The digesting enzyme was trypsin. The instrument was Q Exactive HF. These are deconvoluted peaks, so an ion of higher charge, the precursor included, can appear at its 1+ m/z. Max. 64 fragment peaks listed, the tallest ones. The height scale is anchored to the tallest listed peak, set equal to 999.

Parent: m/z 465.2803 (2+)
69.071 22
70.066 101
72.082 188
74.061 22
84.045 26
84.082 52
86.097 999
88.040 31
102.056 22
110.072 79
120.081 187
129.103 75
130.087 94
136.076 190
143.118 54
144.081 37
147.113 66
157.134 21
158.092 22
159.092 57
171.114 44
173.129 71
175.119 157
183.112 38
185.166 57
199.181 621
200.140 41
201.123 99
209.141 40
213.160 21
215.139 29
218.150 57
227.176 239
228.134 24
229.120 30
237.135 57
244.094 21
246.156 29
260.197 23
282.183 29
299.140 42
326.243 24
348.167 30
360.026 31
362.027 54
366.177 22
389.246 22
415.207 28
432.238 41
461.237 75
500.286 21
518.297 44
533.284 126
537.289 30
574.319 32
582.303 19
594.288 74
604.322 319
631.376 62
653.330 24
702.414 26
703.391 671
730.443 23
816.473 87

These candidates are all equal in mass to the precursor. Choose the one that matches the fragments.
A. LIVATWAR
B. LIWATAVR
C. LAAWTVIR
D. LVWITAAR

A, namely LIVATWAR. The matched b and y ions number 9 for A, 4 for B, 2 for C and 4 for D.

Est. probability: 99%
Interpreted peaks: y1+ +R at 175.119 | y2+ +A at 246.156 | y3+ +W at 432.238 | y4+ +T at 533.284 | y5+ +A at 604.322 | y6+ +V at 703.391 | y7+ +I at 816.473 | b2+ +LI at 227.176 | b3+ +V at 326.243 | y1-NH3+ at 158.092 | y3-NH3+ at 415.207 | a2+ at 199.181 | internal VA-CO at 143.118 | internal VA at 171.114 | internal IV-CO at 185.166 | internal IV at 213.160 | Imm-V at 72.082 | Imm-T at 74.061 | Imm-L/I at 86.097 | Imm-W at 159.092